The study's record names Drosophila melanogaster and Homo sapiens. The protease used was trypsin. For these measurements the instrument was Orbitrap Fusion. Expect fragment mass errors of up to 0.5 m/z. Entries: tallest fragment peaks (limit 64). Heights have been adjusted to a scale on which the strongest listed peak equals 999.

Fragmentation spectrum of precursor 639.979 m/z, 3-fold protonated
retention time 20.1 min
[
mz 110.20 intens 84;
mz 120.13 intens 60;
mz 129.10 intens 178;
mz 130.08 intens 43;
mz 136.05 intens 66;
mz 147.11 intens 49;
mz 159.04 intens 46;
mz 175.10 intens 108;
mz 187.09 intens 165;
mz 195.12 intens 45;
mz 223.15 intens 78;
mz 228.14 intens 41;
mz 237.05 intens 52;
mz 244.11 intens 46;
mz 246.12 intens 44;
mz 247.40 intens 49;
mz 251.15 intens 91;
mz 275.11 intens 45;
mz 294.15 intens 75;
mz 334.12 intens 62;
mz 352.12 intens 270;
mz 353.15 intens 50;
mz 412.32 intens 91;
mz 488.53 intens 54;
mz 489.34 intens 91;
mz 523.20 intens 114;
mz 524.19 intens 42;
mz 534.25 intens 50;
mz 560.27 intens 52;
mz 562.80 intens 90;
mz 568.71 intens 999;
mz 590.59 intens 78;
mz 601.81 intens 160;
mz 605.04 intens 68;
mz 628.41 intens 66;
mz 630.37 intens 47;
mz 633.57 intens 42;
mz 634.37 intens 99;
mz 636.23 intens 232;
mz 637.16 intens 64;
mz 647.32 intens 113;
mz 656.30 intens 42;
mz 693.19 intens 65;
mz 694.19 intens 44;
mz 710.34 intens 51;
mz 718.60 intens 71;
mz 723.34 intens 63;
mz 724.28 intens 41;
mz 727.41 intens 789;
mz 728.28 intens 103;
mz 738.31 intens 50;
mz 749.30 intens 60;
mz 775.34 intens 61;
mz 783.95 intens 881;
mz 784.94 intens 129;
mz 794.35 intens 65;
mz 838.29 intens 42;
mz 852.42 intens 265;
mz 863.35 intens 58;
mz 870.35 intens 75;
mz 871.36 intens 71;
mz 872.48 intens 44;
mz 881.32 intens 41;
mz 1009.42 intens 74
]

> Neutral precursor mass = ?
Subtract 1.00728 from the m/z and multiply the result by 3: 1916.915 Da.

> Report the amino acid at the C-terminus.
R, arginine.

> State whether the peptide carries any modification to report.
Yes, carbamidomethylation on C5.

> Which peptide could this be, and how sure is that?
DVHLC(cam)INNELSEYRR
Conf.: 0.99

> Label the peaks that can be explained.
110.20  immonium H
136.05  immonium Y
175.10  y1
187.09  a2
334.12  b3-H2O
352.12  b3
353.15  b3+i
412.32  y6^2
523.20  y12^3
562.80  y13-H2O^3
568.71  y13^3
601.81  y14^3
634.37  parent-H2O^3
647.32  y10^2
710.34  y5
727.41  y11^2
738.31  b6
783.95  y12^2
794.35  b13^2
852.42  b7 or y13^2

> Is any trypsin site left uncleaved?
1; cleavage was missed after R14.

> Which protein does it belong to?
GM14169p (Mad1, Q95S25, Drosophila melanogaster), residues 184 to 198.

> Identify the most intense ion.
Identity of m/z 568.71: y13^3 - the last 13 residues (HLCINNELSEYRR), charge 3+.

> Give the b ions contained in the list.
b3, b6 and b13.